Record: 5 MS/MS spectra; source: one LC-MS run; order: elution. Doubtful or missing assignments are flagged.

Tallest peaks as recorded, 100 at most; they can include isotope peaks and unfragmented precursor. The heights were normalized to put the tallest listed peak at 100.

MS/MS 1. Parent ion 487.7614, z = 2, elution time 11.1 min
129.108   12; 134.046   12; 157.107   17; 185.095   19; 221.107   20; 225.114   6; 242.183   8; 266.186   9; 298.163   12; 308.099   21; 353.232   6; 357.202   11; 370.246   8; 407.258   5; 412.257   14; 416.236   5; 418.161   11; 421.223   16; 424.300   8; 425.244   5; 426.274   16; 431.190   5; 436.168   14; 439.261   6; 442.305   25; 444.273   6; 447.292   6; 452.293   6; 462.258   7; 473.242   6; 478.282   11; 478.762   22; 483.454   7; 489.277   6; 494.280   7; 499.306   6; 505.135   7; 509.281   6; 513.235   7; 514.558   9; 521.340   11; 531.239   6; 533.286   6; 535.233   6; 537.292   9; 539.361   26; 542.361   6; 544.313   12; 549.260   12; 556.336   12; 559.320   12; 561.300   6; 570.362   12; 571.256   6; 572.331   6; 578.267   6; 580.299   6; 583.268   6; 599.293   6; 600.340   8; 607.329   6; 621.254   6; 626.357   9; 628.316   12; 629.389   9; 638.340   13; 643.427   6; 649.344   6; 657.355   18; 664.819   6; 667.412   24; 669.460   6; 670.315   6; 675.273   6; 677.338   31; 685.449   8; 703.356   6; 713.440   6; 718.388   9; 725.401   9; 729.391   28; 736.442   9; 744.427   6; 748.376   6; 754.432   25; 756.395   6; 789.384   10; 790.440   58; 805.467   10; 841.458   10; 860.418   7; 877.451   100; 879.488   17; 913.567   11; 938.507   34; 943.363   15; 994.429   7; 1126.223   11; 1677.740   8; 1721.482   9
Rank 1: PSIKLQSSD
Reliability: confident, 98%
Also possible: nothing close
Identified fragments:
y1	134.046
y3	308.099
y4	436.168
y5	549.260
y6	677.338
y7	790.440
y8	877.451
b2	185.095
b4	426.274
b5	539.361
b6	667.412
b7	754.432
b8	841.458
y4-18	418.161
y5-18	531.239
y8-17	860.418
b5-18	521.340
b7-18	736.442
precursor-18(2+)	478.762
int(KLQ)	370.246
int(SIKL)	442.305

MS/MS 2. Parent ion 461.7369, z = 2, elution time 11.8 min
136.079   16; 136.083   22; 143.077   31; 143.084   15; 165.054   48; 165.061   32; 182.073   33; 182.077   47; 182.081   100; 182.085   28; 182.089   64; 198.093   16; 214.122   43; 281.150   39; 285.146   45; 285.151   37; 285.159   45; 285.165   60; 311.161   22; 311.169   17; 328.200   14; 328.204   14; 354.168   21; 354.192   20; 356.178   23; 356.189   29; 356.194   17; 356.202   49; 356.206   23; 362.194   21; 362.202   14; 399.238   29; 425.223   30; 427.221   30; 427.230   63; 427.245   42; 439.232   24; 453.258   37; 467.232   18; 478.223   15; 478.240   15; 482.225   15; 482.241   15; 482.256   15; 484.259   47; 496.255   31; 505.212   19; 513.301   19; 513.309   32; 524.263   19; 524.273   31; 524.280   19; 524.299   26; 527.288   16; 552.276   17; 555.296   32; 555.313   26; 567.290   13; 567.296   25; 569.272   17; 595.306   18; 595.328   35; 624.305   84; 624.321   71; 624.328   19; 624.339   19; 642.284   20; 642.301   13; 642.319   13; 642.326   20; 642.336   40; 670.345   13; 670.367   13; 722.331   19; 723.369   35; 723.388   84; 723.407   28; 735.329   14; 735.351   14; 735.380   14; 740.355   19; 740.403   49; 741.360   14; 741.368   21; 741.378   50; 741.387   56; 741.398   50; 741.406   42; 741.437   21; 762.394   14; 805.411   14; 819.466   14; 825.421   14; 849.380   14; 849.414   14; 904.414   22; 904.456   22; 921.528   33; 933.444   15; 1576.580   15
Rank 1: AAAAAAQSVY
Reliability: fairly confident, 95%
Also possible: nothing close
Identified fragments:
y1	182.081
y2	281.150
y4	496.255
y5	567.290
b2	143.084
b3	214.122
b4	285.159
b5	356.194
b6	427.230
b7	555.296
b8	642.319
b9	741.387
y4-18	478.223
y8-18	762.394
b8-18	624.305
b9-18	723.369
a5	328.200
a6	399.238
Y immonium	136.079

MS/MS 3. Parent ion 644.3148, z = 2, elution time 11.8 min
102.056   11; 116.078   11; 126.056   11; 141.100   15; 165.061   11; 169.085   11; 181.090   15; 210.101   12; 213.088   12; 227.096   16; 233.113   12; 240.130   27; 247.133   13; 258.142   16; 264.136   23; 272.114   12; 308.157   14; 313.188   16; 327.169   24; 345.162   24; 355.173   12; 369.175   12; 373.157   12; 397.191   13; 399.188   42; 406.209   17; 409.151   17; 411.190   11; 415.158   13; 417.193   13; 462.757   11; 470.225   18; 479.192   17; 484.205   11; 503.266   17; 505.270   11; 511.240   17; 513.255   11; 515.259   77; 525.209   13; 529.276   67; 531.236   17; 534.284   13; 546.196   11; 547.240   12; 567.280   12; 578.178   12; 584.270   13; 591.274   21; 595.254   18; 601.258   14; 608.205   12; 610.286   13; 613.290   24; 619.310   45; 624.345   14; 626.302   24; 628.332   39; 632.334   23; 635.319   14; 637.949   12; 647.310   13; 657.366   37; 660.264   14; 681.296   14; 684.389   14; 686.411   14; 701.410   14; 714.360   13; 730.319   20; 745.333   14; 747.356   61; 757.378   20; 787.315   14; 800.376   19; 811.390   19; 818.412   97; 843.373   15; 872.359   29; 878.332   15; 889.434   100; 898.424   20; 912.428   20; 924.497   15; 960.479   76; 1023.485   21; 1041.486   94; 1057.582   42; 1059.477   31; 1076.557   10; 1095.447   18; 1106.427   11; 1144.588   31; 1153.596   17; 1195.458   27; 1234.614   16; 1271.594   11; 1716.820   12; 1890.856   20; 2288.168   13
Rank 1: [+42.0106]-TSPAAAQSREID
Reliability: confident, 99%
Also possible: nothing close
Identified fragments:
y2	247.133
y5	619.310
y6	747.356
y7	818.412
y8	889.434
y9	960.479
y10(2+)	529.276
y11	1144.588
b4	399.188
b5	470.225
b9	912.428
b10	1041.486
y4-17	515.259
y6-17	730.319
y7-18	800.376
b2-18	213.088
b10-18	1023.485
precursor-18(2+)	635.319
int(SPAA)	327.169
E immonium	102.056

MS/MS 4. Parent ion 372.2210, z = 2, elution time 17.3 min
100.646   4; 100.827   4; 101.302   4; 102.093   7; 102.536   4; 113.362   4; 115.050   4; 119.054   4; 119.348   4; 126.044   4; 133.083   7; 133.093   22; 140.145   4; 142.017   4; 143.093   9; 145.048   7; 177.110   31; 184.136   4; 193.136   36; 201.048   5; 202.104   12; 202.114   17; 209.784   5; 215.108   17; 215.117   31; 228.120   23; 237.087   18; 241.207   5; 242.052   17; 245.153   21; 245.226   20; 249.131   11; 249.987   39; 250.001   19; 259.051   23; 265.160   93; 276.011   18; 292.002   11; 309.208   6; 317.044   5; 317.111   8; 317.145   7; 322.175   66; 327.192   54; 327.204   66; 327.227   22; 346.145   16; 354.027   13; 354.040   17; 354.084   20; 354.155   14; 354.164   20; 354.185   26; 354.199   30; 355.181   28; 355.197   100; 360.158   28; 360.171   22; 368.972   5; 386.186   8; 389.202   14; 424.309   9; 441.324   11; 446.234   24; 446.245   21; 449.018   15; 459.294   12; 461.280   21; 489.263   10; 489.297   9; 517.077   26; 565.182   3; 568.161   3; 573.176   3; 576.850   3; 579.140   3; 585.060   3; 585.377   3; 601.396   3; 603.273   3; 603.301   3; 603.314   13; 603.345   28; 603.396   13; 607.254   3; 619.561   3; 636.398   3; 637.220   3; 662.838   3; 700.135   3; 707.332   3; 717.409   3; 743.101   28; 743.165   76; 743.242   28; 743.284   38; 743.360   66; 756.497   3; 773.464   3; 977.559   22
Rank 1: no reliable match

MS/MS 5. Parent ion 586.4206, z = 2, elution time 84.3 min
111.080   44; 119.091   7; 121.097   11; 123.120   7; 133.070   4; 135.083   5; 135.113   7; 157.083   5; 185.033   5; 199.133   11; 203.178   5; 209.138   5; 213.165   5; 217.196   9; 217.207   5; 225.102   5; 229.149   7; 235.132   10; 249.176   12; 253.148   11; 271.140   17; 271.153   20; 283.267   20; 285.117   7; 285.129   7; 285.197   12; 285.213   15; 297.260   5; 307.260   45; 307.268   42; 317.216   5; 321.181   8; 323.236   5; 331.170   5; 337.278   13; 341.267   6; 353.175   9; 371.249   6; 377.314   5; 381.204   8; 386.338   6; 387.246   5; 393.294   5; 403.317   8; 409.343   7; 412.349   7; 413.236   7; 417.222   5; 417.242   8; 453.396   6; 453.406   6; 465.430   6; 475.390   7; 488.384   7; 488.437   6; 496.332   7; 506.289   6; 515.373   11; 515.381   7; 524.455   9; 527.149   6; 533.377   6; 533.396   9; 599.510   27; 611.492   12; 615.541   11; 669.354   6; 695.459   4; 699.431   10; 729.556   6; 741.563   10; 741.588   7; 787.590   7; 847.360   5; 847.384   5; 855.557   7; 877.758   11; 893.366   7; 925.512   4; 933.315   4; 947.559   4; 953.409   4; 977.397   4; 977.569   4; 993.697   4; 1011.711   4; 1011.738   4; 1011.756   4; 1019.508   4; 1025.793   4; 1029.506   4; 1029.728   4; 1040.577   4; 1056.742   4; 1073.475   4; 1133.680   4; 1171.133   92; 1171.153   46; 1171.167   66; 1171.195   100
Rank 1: unidentified

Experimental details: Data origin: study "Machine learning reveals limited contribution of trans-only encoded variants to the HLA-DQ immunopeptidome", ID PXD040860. The sample analysed here came from Homo sapiens. Conditions of this sample: run type: fraction series; strain: IHW09031; material: HLA-homozygous B lymphoblastoid cells; medium: RPMI with 15% fetal bovine serum and sodium pyruvate; extract: HLA-DQ-bound peptides (SPVL3 antibody affinity eluate); fraction: RP-HPLC fraction 16. The peptides were analyzed without enzymatic digestion. Spectra were acquired on TripleTOF 5600.